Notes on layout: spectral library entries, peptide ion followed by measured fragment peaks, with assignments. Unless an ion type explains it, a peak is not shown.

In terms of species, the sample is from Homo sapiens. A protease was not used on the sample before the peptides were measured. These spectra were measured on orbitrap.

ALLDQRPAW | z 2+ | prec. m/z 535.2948
84.045 16 Q-NH3 immonium
86.097 999 L/I immonium
101.072 25 Q immonium
157.134 804 a2
159.092 26 W immonium
169.097 43 int(PA)
185.129 491 b2
201.124 50 int(LD-CO)
205.098 68 y1
229.120 48 int(LD)
285.168 31 int(QR)
298.214 23 b3
357.177 11 int(LDQ)
373.188 79 y3
400.194 27 int(DQR)
453.256 24 int(QRPA)
513.280 79 int(LDQR)
529.289 143 y4
640.321 61 y5-NH3
657.348 820 y5
697.400 39 b6
755.350 27 y6-NH3
772.375 777 y6
837.495 20 a8
865.493 28 b8
885.459 876 y7
Match confidence: 0.99